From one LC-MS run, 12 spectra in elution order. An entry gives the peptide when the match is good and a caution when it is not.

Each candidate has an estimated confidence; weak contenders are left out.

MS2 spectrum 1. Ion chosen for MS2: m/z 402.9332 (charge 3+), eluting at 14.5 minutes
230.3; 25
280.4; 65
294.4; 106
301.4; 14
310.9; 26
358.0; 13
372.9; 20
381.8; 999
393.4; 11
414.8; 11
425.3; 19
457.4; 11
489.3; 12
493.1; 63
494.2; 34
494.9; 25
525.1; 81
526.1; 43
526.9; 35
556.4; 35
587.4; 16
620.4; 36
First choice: no confident match

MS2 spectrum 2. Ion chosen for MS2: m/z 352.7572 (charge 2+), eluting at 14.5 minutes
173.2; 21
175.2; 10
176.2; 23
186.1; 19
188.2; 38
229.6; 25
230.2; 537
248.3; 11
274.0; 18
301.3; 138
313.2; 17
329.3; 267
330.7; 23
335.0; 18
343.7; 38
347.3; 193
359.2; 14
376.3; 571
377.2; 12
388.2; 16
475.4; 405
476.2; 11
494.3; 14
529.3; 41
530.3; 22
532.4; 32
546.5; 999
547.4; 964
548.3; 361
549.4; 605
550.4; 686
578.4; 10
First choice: unidentified

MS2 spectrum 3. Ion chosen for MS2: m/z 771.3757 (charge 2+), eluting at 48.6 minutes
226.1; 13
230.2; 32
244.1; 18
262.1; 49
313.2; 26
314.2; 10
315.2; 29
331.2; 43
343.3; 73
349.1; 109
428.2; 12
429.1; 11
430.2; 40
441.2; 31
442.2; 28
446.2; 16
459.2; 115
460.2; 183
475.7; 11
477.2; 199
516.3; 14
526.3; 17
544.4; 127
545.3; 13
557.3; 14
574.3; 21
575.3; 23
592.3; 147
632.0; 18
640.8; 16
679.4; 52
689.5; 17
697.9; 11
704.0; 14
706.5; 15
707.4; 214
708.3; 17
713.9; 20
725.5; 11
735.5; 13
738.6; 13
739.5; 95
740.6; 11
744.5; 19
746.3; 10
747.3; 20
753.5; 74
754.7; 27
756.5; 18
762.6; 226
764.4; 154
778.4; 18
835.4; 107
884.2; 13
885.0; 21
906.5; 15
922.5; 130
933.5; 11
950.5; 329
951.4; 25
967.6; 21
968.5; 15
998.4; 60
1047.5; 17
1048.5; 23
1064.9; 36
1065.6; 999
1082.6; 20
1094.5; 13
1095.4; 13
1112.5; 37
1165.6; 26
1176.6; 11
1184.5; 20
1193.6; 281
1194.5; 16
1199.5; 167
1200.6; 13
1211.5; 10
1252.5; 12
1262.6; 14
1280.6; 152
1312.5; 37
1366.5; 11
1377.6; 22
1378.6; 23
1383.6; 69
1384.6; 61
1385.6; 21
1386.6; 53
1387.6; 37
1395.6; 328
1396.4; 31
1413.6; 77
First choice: unassigned

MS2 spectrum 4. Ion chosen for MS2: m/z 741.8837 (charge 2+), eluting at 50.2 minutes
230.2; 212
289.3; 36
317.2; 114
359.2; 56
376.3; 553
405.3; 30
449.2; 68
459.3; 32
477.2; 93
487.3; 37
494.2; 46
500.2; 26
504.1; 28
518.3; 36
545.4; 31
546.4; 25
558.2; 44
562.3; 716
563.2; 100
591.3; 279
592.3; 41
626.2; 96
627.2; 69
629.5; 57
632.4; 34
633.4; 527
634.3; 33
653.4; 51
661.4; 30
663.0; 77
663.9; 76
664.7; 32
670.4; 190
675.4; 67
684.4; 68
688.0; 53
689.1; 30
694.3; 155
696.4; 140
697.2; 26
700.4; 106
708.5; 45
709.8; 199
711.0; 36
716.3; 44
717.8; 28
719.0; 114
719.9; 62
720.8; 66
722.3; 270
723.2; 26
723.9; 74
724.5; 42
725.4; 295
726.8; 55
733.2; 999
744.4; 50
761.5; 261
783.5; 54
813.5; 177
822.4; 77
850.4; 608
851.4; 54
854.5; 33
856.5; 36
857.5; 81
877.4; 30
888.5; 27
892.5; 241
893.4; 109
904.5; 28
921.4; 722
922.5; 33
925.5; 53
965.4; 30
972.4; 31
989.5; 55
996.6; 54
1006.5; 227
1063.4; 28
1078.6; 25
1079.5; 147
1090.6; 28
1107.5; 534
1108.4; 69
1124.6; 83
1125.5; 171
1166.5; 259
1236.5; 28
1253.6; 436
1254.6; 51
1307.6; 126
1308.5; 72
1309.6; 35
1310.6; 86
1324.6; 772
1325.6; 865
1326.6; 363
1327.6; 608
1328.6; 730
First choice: [TMT6plex]-SC[Carbamidomethyl]NMQAWK[TMT6plex], 99%
Error: +0.2 ppm
Backbone bonds with an ion: 7 of 7
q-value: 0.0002
Source protein: Malonyl-CoA-acyl carrier protein transacylase, mitochondrial (MCAT, Q8IVS2)
Location: 360-367
Species: Homo sapiens
Order not fixed by the main ion series: none
Peaks accounted for: a1 at 289.3, b1 at 317.2, y1-17 at 359.2, y1 at 376.3, a2 at 449.2, b2-18 at 459.3, b2 at 477.2, y2-17 at 545.4, y2 at 562.3, b3 at 591.3, b3 13C at 592.3, y3 at 633.4, y3 13C at 634.3, a4 at 694.3, b4 at 722.3, b4 13C at 723.2, precursor-18^2 at 733.2, y4-17 at 744.4, y4 at 761.5, a5 at 822.4, b5 at 850.4, b5 13C at 851.4, y5 at 892.5, y5 13C at 893.4, b6 at 921.4, b6 13C at 922.5, y6-17 at 989.5, y6 at 1006.5, a7 at 1079.5, b7 at 1107.5, b7 13C at 1108.4, y7 at 1166.5

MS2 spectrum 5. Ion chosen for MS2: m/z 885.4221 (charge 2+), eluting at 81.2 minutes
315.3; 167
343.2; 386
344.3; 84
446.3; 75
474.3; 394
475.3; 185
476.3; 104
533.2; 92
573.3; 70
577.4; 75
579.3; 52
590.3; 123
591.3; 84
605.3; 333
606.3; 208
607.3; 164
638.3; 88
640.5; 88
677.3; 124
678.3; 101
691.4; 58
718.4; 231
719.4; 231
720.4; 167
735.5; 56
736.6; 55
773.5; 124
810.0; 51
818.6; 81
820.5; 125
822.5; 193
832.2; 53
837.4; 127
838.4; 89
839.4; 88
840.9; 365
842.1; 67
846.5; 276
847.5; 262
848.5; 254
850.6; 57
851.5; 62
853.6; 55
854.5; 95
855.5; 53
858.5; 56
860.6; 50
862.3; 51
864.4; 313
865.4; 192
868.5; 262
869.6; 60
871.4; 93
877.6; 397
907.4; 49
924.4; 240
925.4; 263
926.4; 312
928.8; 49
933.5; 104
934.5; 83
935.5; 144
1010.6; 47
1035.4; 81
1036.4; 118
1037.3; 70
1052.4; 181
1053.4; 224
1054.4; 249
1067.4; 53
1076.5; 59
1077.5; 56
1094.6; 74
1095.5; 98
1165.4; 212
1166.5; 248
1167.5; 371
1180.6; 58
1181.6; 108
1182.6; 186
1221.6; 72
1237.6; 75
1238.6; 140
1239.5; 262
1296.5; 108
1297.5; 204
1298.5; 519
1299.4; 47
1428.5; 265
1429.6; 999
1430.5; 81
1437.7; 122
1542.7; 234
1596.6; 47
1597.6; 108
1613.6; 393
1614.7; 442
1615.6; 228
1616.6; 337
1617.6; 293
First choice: [TMT6plex]-LMMLQSC[Carbamidomethyl]SGPTC[Carbamidomethyl]R, 99%
Error: +0.1 ppm
Backbone bonds with an ion: 9 of 12
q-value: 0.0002
Source protein: N-acetylglucosamine-6-sulfatase (GNS, P15586)
Location: 507-519
Species: Homo sapiens
Order not fixed by the main ion series: P10-R13
Peaks accounted for: a1 at 315.3, b1 at 343.2, a2 at 446.3, b2 at 474.3, y4 at 533.2, y5-17 at 573.3, a3 at 577.4, y5 at 590.3, b3 at 605.3, y6 at 677.3, b4 at 718.4, y7 at 837.4, y7 13C at 838.4, b5 at 846.5, y8-17 at 907.4, y8 at 924.4, b6 at 933.5, y9-17 at 1035.4, y9 at 1052.4, b7-17 at 1076.5, y10 at 1165.4, b8 at 1180.6, b9 at 1237.6, y11 at 1296.5

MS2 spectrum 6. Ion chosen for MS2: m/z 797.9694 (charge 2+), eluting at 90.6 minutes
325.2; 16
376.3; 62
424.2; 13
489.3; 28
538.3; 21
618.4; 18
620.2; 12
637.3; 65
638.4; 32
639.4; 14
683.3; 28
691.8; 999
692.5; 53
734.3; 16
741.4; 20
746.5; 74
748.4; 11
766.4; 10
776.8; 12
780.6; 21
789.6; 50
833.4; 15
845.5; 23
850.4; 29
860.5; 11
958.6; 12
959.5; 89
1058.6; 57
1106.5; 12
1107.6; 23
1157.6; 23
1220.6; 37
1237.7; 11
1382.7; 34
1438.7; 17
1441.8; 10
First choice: [TMT6plex]-YAGRQTEALK[TMT6plex], 50%; else anything else, 50%
Peaks accounted for: y1 at 376.3, y2 at 489.3, b8 at 1106.5

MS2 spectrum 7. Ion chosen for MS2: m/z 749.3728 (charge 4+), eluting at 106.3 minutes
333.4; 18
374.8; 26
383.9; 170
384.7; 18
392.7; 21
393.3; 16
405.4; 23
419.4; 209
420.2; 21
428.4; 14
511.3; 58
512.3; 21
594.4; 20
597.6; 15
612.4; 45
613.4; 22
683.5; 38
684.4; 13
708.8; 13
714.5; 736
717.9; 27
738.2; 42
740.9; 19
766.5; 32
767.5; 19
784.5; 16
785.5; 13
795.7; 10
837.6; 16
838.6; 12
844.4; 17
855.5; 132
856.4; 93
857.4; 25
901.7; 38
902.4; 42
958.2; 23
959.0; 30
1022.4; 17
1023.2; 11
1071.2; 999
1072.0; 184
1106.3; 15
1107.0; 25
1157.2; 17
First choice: [TMT6plex]-APLTATAPQLDDEEMYSAHMPAHLR, 90%
Error: +1.4 ppm
Backbone bonds with an ion: 6 of 24
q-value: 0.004
Source protein: Marginal zone B- and B1-cell-specific protein (MZB1, Q8WU39)
Location: 25-49
Species: Homo sapiens
Order not fixed by the main ion series: A1-L3, T6-A7, P8-Q9, D11-R25
Peaks accounted for: b6-18^2 at 383.9, b7-18^2 at 419.4, b3 at 511.3, b3 13C at 512.3, b4 at 612.4, b4 13C at 613.4, b5 at 683.5, b5 13C at 684.4, b6-18 at 766.5, b6-18 13C at 767.5, b7 at 855.5, b7 13C at 856.4, y15^2 at 901.7, y16^2 at 958.2

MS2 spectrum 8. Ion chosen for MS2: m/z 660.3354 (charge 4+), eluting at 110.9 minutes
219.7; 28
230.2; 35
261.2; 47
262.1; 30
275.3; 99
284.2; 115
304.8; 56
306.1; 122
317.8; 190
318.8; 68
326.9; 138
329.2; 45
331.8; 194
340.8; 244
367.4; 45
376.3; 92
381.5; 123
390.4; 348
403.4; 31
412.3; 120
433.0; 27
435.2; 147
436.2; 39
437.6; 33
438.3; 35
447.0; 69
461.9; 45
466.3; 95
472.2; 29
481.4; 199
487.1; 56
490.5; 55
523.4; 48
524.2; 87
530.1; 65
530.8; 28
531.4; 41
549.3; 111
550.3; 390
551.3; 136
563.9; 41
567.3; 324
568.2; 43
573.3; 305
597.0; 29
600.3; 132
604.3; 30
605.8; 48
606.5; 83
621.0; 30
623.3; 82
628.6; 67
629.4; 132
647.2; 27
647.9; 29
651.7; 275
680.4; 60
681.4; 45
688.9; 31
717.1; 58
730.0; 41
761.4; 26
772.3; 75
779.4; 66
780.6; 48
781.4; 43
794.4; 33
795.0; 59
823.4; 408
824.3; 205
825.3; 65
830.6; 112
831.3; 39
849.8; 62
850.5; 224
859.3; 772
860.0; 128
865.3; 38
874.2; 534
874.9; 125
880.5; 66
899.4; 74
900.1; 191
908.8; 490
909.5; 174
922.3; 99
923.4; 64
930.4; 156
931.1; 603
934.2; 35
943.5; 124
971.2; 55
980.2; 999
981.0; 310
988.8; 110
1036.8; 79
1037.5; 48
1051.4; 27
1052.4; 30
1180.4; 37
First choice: [TMT6plex]-VHTIVISVQHDEEVC[Carbamidomethyl]LDEMR, 99%
Error: +1.2 ppm
Backbone bonds with an ion: 15 of 19
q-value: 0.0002
Source protein: S-adenosylmethionine synthase isoform type-2 (MAT2A, P31153)
Location: 200-219
Species: Homo sapiens
Order not fixed by the main ion series: V8-D11, M19-R20
Peaks accounted for: b3^2 at 284.2, y2 at 306.1, b1 at 329.2, b4^2 at 340.8, b5^2 at 390.4, y6^2 at 412.3, y3 at 435.2, y3 13C at 436.2, a2 at 438.3, b2 at 466.3, b3-18 at 549.3, y4 at 550.3, y4 13C at 551.3, b3 at 567.3, b3 13C at 568.2, b13^3 at 573.3, b4 at 680.4, b5 at 779.4, y6 at 823.4, y6 13C at 824.3, y13^2 at 830.6, b13^2 at 859.3, y14^2 at 874.2, b14^2 at 908.8, y7 at 922.3, y7 13C at 923.4, y15^2 at 930.4, y16^2 at 980.2, b15^2 at 988.8, y8 at 1051.4, y9 at 1180.4

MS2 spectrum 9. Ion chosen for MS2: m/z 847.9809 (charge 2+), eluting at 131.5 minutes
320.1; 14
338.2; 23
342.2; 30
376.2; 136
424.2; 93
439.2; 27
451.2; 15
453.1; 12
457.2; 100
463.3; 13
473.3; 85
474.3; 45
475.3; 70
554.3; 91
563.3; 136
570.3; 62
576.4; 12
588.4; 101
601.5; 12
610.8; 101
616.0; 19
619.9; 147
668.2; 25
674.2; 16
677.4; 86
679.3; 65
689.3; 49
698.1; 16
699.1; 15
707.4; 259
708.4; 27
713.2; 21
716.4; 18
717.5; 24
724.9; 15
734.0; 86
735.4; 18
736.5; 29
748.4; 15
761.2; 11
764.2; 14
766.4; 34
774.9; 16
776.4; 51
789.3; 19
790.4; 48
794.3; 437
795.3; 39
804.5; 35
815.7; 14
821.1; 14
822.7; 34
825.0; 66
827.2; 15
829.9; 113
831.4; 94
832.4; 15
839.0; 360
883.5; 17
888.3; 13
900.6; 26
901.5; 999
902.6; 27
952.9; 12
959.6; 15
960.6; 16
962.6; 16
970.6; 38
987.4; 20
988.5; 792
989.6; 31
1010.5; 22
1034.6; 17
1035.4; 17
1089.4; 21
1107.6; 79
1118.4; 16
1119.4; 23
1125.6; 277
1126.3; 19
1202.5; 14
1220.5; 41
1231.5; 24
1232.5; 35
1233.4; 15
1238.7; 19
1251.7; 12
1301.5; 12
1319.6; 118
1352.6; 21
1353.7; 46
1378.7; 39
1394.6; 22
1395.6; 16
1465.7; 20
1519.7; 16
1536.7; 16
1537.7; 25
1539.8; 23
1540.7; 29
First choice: not identified

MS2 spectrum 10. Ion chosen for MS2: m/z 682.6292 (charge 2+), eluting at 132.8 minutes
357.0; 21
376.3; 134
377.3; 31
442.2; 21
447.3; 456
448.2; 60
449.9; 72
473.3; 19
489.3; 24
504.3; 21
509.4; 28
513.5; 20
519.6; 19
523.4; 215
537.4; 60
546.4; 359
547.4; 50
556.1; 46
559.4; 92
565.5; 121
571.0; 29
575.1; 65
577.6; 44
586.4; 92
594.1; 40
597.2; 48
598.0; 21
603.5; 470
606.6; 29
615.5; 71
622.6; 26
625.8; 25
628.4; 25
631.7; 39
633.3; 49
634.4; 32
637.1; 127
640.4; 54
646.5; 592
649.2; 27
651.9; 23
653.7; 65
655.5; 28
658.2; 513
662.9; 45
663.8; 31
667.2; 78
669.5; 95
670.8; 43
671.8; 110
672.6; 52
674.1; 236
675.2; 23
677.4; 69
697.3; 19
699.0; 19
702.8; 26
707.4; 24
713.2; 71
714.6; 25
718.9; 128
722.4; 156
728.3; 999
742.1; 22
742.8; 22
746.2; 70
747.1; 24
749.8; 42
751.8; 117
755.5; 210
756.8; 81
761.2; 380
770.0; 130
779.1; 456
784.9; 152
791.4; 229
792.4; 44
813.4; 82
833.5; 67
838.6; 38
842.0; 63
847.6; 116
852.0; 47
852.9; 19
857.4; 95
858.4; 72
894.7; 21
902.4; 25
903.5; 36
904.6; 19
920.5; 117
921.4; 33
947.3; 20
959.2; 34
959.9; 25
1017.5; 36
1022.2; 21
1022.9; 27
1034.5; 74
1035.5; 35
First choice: unassigned

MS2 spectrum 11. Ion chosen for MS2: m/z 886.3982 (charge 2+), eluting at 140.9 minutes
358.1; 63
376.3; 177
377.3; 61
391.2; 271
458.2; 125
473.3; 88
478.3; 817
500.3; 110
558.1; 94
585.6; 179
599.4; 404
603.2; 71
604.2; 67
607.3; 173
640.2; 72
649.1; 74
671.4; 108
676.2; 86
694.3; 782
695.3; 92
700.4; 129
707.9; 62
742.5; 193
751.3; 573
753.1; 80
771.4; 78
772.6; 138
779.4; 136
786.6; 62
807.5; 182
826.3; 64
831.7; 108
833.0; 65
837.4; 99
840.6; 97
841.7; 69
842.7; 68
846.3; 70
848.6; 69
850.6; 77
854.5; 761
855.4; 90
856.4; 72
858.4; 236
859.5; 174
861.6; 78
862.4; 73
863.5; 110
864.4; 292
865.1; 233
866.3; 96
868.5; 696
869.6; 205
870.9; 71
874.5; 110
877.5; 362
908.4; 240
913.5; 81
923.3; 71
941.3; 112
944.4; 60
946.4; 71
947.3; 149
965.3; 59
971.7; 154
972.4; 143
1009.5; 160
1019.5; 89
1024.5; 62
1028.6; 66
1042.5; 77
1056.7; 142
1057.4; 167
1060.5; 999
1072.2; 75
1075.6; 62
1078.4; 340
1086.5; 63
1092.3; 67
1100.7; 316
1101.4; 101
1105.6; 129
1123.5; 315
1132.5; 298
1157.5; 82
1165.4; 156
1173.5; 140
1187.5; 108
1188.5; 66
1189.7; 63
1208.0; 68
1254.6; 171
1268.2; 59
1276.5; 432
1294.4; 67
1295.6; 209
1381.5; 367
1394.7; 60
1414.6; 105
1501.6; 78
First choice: no peptide assigned

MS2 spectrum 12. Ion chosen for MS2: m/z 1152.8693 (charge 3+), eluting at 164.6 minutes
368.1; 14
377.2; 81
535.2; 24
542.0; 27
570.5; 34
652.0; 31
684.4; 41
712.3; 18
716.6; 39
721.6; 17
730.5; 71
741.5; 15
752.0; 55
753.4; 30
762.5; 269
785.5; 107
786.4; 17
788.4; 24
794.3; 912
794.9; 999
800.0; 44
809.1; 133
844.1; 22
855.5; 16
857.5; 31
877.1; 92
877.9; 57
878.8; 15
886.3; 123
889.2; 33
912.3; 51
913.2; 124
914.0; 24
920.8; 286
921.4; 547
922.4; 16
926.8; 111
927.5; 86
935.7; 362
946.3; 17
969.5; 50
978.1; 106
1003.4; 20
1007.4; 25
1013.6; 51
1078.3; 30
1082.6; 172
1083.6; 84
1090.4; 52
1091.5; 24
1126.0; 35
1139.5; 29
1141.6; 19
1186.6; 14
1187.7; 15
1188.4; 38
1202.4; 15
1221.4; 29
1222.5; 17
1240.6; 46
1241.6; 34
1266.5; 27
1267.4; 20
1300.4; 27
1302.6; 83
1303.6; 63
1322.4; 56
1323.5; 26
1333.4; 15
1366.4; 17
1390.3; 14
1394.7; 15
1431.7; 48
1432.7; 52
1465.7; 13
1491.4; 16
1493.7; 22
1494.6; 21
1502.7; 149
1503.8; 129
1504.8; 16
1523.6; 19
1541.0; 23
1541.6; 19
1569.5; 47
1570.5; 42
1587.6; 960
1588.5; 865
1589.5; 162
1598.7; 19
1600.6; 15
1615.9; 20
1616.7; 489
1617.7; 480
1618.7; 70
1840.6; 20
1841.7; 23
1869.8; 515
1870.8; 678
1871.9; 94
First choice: [TMT6plex]-FPPLGGGGGIGYEANPGVPPATMSGSM[Oxidation]MGSDM[Oxidation]R, 45%; else [TMT6plex]-FPPLGGGGGIGYEANPGVPPATMSGSM[Oxidation]M[Oxidation]GSDMR, 40%; else [TMT6plex]-FPPLGGGGGIGYEANPGVPPATMSGSMM[Oxidation]GSDM[Oxidation]R, 10%
Source protein: Splicing factor, proline- and glutamine-rich (SFPQ, P23246)
Location: 631-663
Species: Homo sapiens
Peaks accounted for for the first candidate: b1 at 377.2, b4 at 684.4, y15^2 at 794.3, b15^2 at 809.1, b7 at 855.5, b16^2 at 857.5, b17-18^2 at 877.1, b17^2 at 886.3, y18^2 at 920.8, b18-18^2 or b18-17^2 at 926.8, b18^2 at 935.7, b9 at 969.5, y19^2 at 978.1, y9 at 1003.4, y20^2 at 1013.6, y21^2 at 1078.3, b10 at 1082.6, b10 13C at 1083.6, y10 at 1090.4, y10 13C at 1091.5, b11 at 1139.5, y23^2 at 1188.4, y11 at 1221.4, y11 13C at 1222.5, b12 at 1302.6, b12 13C at 1303.6, y12 at 1322.4, y12 13C at 1323.5, b13 at 1431.7, b13 13C at 1432.7, b14 at 1502.7, b14 13C at 1503.8, y15-18 at 1569.5, y15 at 1587.6, y15 13C at 1588.5, b15 at 1616.7, b15 13C at 1617.7, y18 at 1840.6, y18 13C at 1841.7, b18 at 1869.8, b18 13C at 1870.8

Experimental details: Species sampled: Homo sapiens. The study develops small-molecule molecular glues that reprogram the CRL4-CRBN E3 ligase to degrade the Treg transcription factor Helios. Global proteomics in Jurkat cells treated with DMSO (triplicate) or 1 µM of compound ALV1 or ALV2 for 4 hours assesses degradation selectivity, with all conditions multiplexed in one TMT 11-plex pool analysed as 24 fractions. Experimental condition: run type: fraction series; strain: Jurkat; material: cells; health: T-cell acute lymphoblastic leukemia cell line; time: 4 hours; tmt channels: vehicle (DMSO) x3, ALV1 1 µM, ALV2 1 µM; fraction: 4. The proteins were cleaved with trypsin. Tandem mass spectra were obtained on Orbitrap Fusion Lumos by means of CID fragmentation. Fragment m/z values are accurate only to about 0.5.